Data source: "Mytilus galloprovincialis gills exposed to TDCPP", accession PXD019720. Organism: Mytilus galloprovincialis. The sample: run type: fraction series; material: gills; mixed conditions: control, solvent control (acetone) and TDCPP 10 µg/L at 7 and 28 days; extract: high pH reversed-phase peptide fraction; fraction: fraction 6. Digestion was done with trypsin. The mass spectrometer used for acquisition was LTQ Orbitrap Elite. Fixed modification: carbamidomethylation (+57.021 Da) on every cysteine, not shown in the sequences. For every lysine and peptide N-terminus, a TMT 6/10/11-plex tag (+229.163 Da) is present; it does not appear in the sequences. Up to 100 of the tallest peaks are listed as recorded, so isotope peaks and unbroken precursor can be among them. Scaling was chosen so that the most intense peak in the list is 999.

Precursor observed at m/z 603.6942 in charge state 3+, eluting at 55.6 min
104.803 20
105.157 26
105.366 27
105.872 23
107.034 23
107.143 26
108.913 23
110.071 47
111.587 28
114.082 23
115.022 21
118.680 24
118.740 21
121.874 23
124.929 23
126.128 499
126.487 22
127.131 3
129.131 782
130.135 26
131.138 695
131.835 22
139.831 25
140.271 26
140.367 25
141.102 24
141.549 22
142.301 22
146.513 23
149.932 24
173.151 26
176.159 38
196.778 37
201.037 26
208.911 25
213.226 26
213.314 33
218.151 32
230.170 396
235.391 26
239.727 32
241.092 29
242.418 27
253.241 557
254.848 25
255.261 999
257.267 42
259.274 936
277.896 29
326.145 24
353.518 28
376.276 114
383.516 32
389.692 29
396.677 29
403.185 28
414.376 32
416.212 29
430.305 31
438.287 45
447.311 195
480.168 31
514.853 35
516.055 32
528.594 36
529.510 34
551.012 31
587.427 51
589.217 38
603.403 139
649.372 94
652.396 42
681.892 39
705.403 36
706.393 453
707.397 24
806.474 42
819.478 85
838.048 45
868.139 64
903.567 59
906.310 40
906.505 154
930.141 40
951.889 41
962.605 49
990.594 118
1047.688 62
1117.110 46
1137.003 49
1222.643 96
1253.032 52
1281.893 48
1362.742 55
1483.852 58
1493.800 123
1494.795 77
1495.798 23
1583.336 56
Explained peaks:
y1	376.276
y2	447.311
y4	649.372
y5	706.393
y6	819.478
y7	906.505
y10	1222.643
b1	587.427
b4	903.567
b5	990.594
b9^2+	681.892
a5	962.605
intact tag	230.170
reporter	126.128
reporter	127.131
reporter	129.131
reporter	130.135
reporter	131.138
y5 13C	707.397
Rank 1: KSTQSIGSDAK
ID confidence: almost certain
Elemental formula: C69[13C]12H140N17[15N]3O25
Precursor error: -0.2 ppm
Cleavages seen: 7 of 10
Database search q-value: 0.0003
Neutral mass: 1808.061 Da
Order taken from the database: S2-Q4, S8-D9